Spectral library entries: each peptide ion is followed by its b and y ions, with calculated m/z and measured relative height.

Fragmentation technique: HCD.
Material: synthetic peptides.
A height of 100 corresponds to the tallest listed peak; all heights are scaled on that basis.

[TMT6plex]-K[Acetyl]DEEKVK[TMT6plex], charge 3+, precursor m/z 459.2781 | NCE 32
{238.176, 3}[y2^2] {302.223, 13}[y3^2] {366.744, 6}[y4^2] {376.276, 100}[y1] {400.276, 10}[b1]
{451.245, 3}[b5^2] {475.344, 93}[y2] {500.779, 18}[b6^2] {515.303, 35}[b2] {603.439, 10}[y3]
{644.345, 33}[b3] {773.388, 56}[b4] {901.483, 6}[b5]

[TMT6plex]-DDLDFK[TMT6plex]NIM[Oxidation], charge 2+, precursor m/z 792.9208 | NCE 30
{166.053, 5}[y1] {279.137, 3}[y2] {345.197, 33}[b1] {393.180, 1}[y3] {460.224, 68}[b2]
{573.308, 11}[b3] {596.834, 34}[b6^2] {653.856, 99}[b7^2] {688.335, 83}[b4] {710.398, 100}[b8^2]
{750.438, 5}[y4] {835.404, 8}[b5] {897.507, 15}[y5] {1012.534, 2}[y6] {1125.618, 6}[y7]
{1192.661, 2}[b6] {1240.645, 3}[y8] {1306.704, 2}[b7]

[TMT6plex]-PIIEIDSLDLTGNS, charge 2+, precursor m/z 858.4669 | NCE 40
{220.093, 6}[y2] {378.162, 2}[y4] {440.307, 46}[b2] {553.391, 50}[b3] {682.434, 100}[b4]
{795.518, 25}[b5] {910.545, 48}[b6] {997.577, 24}[b7] {1110.661, 3}[b8] {1225.688, 30}[b9]

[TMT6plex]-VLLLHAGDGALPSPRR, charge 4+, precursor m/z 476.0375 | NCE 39
{175.119, 35}[y1] {214.640, 3}[y3^2] {306.682, 31}[y5^2] {329.239, 33}[b1] {363.224, 8}[y6^2]
{398.743, 2}[y7^2] {403.279, 20}[b5^2] {411.886, 19}[y12^3] {427.254, 69}[y8^2] {428.273, 14}[y3]
{438.797, 8}[b6^2] {442.323, 76}[b2] {467.308, 2}[b7^2] {484.767, 5}[y9^2] {513.278, 37}[y10^2]
{515.305, 5}[y4] {524.821, 8}[b8^2] {548.797, 62}[y11^2] {553.332, 21}[b9^2] {555.407, 100}[b3]
{588.851, 8}[b10^2] {612.358, 25}[y5] {617.326, 8}[y12^2] {668.491, 59}[b4] {673.868, 1}[y13^2]
{725.442, 2}[y6] {853.500, 2}[y8]

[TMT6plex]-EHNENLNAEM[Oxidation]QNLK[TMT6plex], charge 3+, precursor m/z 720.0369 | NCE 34
{248.639, 2}[b2^2] {305.661, 16}[b3^2] {359.213, 9}[b1] {370.182, 28}[b4^2] {376.276, 78}[y1]
{427.204, 100}[b5^2] {439.752, 5}[y5^2] {483.746, 40}[b6^2] {489.360, 52}[y2] {496.272, 26}[b2]
{539.792, 1}[y7^2] {540.767, 48}[b7^2] {576.286, 40}[b8^2] {603.403, 64}[y3] {610.315, 12}[b3]
{640.807, 13}[b9^2] {714.325, 5}[b10^2] {731.461, 36}[y4] {739.357, 20}[b4] {835.376, 2}[b12^2]
{853.400, 32}[b5] {878.497, 13}[y5] {966.484, 18}[b6] {1007.539, 7}[y6] {1078.576, 6}[y7]
{1080.527, 21}[b7] {1151.564, 11}[b8] {1192.619, 4}[y8] {1280.607, 10}[b9]

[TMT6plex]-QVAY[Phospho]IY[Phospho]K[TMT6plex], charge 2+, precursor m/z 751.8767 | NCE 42
{358.229, 100}[b1] {376.276, 34}[y1] {457.297, 44}[b2] {528.334, 36}[b3] {619.305, 19}[y2]
{732.389, 11}[y3] {771.364, 20}[b4] {884.448, 6}[b5] {975.419, 3}[y4] {1046.456, 4}[y5]
{1127.478, 2}[b6] {1145.525, 3}[y6]